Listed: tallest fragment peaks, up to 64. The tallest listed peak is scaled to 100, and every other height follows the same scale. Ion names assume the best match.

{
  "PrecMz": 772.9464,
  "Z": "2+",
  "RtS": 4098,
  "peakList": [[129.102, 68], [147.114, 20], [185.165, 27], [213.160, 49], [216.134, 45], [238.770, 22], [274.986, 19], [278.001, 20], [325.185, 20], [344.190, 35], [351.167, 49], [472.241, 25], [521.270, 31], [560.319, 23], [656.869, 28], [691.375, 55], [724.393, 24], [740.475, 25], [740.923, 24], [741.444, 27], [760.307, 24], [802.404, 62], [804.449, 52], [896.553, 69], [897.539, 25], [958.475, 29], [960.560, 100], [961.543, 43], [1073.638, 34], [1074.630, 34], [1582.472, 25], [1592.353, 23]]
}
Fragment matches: y1+ 147.114 | y3+ 351.167 | y5+ 521.270 | y7+ 691.375 | y8+ 804.449 | y10+ 960.560 | y11+ 1073.638 | b2+ 216.134 | b3+ 344.190 | b4+ 472.241 | y1-H2O+ 129.102 | y10-CH4SO+ 896.553 | y13-NH3++ 656.869 | b7-NH3+ 724.393 | VI-CO internal 185.165 | VI internal 213.160
Proposed sequence: SKQQIGVIGLAVM[+15.9949]GK
Confidence in the match: 99%
Close rivals: none
Modified residues: oxidation on M13
Molecular formula: C67H121N19O20S
Precursor error: +1.7 ppm
Backbone bonds with an ion: 9 of 14
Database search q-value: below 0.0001
Species: Bacillus atrophaeus
Order not shown by the fragments: S1-K2, G6-V7, G9-L10, A11-V12, M13-G14

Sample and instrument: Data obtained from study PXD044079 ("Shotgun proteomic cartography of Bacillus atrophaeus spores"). Taxonomy: Bacillus atrophaeus ATCC 9372. Sample conditions: strain: ATCC 9372; material: spores; extract: SDS-PAGE single band, trypsin digest. enzyme=trypsin. MS used: Q Exactive HF.